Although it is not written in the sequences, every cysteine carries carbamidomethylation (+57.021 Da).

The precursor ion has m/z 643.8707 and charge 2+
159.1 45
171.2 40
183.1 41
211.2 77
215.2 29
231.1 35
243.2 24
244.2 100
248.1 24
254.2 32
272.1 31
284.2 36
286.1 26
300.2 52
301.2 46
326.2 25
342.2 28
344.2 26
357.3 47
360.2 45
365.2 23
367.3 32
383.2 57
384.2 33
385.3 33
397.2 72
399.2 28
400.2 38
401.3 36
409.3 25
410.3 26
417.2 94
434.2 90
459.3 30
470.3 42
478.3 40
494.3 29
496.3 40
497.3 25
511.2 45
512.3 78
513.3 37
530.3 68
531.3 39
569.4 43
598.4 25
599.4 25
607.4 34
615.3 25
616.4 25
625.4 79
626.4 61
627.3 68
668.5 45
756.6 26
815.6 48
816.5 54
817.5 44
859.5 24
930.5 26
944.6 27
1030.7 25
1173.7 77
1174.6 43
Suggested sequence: LGGDEFVVLLPK (confidence 0.99)
Formula: C61H99N13O17
Error: -1.0 ppm
Observed mass: 1285.727 Da
Residues the ladder does not order: P11-K12
Peak assignments:
* 244.2 = y2
* 357.3 = y3
* 470.3 = y4
* 569.4 = y5
* 668.5 = y6
* 815.6 = y7
* 944.6 = y8
* 530.3 = y9++
* 1173.7 = y11
* 171.2 = b2
* 930.5 = b9
* 1174.6 = y11 13C

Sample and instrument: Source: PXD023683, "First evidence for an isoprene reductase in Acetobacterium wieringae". Experimental condition: organism: enrichment culture (Acetobacterium wieringae and Comamonas sp.); material: cells; medium: H2/bicarbonate minimal medium; treatment: isoprene; time: 10 days. The digestion used trypsin. Measured on Orbitrap Fusion Lumos (HCD). Low-resolution MS/MS; allow 0.5 m/z on fragment masses.